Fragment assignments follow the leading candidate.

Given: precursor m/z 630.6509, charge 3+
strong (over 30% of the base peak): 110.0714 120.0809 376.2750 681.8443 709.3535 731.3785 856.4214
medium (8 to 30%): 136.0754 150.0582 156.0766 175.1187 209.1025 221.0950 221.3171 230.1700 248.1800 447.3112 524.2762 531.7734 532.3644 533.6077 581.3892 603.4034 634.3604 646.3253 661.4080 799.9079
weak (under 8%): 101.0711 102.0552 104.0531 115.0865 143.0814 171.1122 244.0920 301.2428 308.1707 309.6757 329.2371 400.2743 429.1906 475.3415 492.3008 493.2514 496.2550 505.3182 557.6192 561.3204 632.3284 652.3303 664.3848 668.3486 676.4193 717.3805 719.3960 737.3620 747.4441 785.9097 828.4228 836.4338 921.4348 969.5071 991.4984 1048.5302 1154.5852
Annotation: y1 = 150.06; y2 = 221.10; y4 = 429.19; y9 = 921.43; b1 = 329.24; b2 = 492.30; b3 = 652.33; b4 = 709.35; b5 = 856.42; b6 = 969.51; b8 = 1154.59; b9++ = 646.33; b10++ = 681.84; b11++ = 731.38; b12++ = 799.91; a1 = 301.24; a5 = 828.42; int AA-CO = 115.09; int AA = 143.08; int LG = 171.11; int HA = 209.10; int HAV = 308.17; Imm-Q = 101.07; Imm-M = 104.05; Imm-H = 110.07; Imm-F = 120.08; Imm-Y = 136.08; intact tag = 230.17
Suggested sequence: (+229.16)-VYC(+57.02)GFLGQHAVHAAM - firm
Monoisotopic mass: 1888.9279 Da
Bond coverage: 13 of 14
Protein match: ATP-dependent 6-phosphofructokinase (DQK91_12980, A0A6P1ZFX2)
Protein positions: 372-386
Organism: Oceanidesulfovibrio marinus
Residues whose order the peaks leave open: G7-Q8

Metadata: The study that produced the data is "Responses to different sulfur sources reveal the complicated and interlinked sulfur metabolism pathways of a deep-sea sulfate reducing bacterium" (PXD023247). Species sampled: Oceanidesulfovibrio marinus. Conditions of this sample: run type: fraction series; strain: CS1; material: cells. The proteins had been digested by trypsin. Instrument: Q Exactive Plus (fragmentation by HCD).